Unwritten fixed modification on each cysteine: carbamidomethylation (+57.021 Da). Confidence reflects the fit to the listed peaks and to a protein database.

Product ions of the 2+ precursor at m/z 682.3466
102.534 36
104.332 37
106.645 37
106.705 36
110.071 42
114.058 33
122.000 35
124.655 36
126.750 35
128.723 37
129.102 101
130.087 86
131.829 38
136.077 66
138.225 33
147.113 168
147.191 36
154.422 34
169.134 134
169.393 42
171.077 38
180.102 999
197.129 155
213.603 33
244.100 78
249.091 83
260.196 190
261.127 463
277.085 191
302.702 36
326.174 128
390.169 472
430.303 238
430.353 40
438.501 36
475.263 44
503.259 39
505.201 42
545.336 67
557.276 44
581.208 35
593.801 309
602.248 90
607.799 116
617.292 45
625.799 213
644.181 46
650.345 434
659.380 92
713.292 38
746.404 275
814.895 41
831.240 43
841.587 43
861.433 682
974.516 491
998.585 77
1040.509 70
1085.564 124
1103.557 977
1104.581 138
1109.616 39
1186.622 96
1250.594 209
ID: IM(ox)ELDSNDGLLK
Match confidence: high, 99%
Competing matches: none
Modifications: oxidation on M2; Elemental formula: C57H98N14O22S; Error: +6.3 ppm; From protein: Cytoplasmic dynein 2 heavy chain 1 (DYNC2H1, Q8NCM8); Protein's organism: Homo sapiens; Neutral mass: 1362.679 Da
Fragment assignments:
102.534 36 unknown
104.332 37 unknown
106.645 37 unknown
106.705 36 unknown
110.071 42 unknown
114.058 33 unknown
122.000 35 unknown
124.655 36 unknown
126.750 35 unknown
128.723 37 unknown
129.102 101 y1-H2O
130.087 86 y1-NH3
131.829 38 unknown
136.077 66 unknown
138.225 33 unknown
147.113 168 y1
147.191 36 unknown
154.422 34 unknown
169.134 134 unknown
169.393 42 unknown
171.077 38 unknown
180.102 999 unknown
197.129 155 b2-CH4SO
213.603 33 unknown
244.100 78 unknown
249.091 83 int. M(ox)E-CO
260.196 190 y2
261.127 463 b2
277.085 191 int. M(ox)E
302.702 36 unknown
326.174 128 b3-CH4SO
390.169 472 b3
430.303 238 y4
430.353 40 unknown
438.501 36 unknown
475.263 44 a4
503.259 39 b4
505.201 42 unknown
545.336 67 y5
557.276 44 unknown
581.208 35 unknown
593.801 309 y11-CH4SO(2+)
602.248 90 unknown
607.799 116 unknown
617.292 45 y11-NH3(2+)
625.799 213 y11(2+)
644.181 46 unknown
650.345 434 prec-CH4SO(2+)
659.380 92 y6
713.292 38 unknown
746.404 275 y7
814.895 41 unknown
831.240 43 unknown
841.587 43 unknown
861.433 682 y8
974.516 491 y9
998.585 77 unknown
1040.509 70 unknown
1085.564 124 unknown
1103.557 977 y10
1104.581 138 unknown
1109.616 39 unknown
1186.622 96 unknown
1250.594 209 y11

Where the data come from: This sample is of Homo sapiens origin. Peptides were generated by digestion with trypsin. Fragmentation | HCD.